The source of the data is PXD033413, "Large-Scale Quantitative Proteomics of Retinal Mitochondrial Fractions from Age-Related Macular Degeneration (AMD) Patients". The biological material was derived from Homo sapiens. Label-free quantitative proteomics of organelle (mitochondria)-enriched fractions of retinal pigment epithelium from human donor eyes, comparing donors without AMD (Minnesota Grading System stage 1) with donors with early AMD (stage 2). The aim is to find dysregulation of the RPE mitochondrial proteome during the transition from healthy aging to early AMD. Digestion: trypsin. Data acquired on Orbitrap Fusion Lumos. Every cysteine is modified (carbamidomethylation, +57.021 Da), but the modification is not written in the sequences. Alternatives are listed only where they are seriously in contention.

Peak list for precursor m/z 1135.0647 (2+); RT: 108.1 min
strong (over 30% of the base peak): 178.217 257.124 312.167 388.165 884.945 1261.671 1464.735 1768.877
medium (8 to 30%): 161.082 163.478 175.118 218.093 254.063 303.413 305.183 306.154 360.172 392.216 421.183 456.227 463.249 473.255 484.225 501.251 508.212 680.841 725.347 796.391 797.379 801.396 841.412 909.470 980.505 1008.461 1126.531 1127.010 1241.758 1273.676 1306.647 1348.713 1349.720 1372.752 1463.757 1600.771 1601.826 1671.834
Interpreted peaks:
305.183	y3
392.216	y4
463.249	y5
725.347	y7
796.391	y8
909.470	y9
980.505	y10
1261.671	y13
1348.713	y14
1463.757	y15
1600.771	y16
1671.834	y17
1768.877	y18
884.945	y18(2+)
257.124	b3
388.165	b4
501.251	b5
1008.461	b10
680.841	b14(2+)
484.225	b5-NH3
360.172	a4
473.255	a5
306.154	internal-PAH
421.183	internal-PAHD
456.227	internal-NMIP
508.212	internal-PAHDS
1349.720	y14+i
Ranking:
1. AANMIPAHDSPLAALAFDASGTK | 99%
Modified residues: none
Chemical formula: C99H157N27O32S
Share of listed intensity explained: 70%
Bonds covered: 15 of 22
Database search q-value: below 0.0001
Source protein: WD repeat domain phosphoinositide-interacting protein 2 (WIPI2, Q9Y4P8)
Location: 194-216
Neutral mass: 2268.115 Da
Order taken from the database: A1-N3, P11-A13, F17-D18, G21-K23